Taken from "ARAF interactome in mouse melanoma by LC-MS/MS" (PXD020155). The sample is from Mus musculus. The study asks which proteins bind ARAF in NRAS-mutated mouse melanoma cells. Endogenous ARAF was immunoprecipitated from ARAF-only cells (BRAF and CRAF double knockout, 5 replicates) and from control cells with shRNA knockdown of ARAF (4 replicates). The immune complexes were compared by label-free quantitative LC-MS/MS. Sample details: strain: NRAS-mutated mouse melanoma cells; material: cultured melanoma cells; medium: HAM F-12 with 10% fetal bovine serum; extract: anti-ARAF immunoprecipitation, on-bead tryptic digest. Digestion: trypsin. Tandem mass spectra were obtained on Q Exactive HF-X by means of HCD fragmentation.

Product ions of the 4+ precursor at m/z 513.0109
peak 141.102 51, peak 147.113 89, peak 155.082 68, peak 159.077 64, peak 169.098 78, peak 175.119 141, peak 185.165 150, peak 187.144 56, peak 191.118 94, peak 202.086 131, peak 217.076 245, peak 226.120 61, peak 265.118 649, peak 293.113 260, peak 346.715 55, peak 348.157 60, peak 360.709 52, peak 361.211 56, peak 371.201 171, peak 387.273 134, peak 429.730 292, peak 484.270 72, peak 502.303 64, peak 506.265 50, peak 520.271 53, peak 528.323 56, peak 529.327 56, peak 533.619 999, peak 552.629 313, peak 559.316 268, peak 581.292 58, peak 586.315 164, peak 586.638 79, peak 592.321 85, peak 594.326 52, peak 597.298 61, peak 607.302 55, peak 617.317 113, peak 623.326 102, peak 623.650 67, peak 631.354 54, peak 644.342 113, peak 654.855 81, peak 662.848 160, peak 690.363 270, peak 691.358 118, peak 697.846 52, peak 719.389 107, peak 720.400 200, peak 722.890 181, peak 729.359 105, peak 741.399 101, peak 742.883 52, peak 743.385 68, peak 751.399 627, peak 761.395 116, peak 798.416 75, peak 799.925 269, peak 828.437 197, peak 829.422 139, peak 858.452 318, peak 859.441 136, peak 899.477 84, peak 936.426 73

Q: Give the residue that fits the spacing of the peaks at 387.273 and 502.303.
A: A gap of 115.030 fits aspartate (D), residue mass 115.027.

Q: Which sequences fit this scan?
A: YETGPGGTSRGKPAMGDVLR, firm, 99%

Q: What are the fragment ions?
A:
141.102: int. PA-CO
155.082: int. GP
159.077: int. TG
169.098: int. PA
175.119: y1
265.118: a2
293.113: b2
387.273: y3
429.730: y8(2+)
502.303: y4
533.619: y16(3+)
552.629: y17(3+)
559.316: y5
586.315: y18(3+)
690.363: y6
722.890: y14(2+)
742.883: y15-NH3(2+)
743.385: y7-H2O
751.399: y15(2+)
761.395: y7
799.925: y16(2+)
828.437: y17(2+)
858.452: y8

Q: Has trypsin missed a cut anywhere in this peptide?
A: The missed-cleavage count is 1, with no cut after R10.